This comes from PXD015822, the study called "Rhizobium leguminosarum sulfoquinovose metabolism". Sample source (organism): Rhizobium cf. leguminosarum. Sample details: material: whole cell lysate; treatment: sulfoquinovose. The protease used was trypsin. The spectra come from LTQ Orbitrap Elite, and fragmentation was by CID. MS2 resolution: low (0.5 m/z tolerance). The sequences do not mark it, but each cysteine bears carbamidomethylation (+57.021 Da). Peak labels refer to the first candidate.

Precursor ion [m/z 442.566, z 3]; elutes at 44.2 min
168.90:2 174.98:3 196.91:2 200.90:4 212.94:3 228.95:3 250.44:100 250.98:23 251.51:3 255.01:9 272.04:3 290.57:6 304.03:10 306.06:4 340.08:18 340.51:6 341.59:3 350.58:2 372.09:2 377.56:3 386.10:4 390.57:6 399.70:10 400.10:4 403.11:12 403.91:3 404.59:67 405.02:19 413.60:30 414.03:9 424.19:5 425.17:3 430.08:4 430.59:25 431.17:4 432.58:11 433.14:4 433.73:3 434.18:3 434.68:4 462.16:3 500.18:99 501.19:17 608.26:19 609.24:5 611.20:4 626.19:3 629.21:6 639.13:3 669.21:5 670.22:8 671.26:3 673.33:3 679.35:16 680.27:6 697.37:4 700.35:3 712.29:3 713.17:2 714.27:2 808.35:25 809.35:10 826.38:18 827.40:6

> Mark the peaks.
{"y1+": 174.98, "y4++": 250.44, "y2+": 304.03, "b6-H2O++": 340.08, "y10+++": 399.70, "y7++": 400.10, "y3+": 403.11, "y3+ 13C": 403.91, "b7-H2O++": 404.59, "b7++": 413.60, "b3+": 414.03, "b8++": 462.16, "y4+": 500.18, "y4+ 13C": 501.19, "b5-H2O+": 608.26, "b5-H2O+ 13C": 609.24, "b5+": 626.19, "y5+": 629.21, "b6-H2O+": 679.35, "b6-H2O+ 13C": 680.27, "b6+": 697.37, "y6+": 700.35, "b7-H2O+": 808.35, "b7-H2O+ 13C": 809.35, "b7+": 826.38, "b7+ 13C": 827.40}

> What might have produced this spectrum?
EFHLVAEPVER (0.99)

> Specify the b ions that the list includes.
b3, b5, b6, b7 and b8.

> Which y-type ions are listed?
y1, y2, y3, y4, y5, y6, y7 and y10.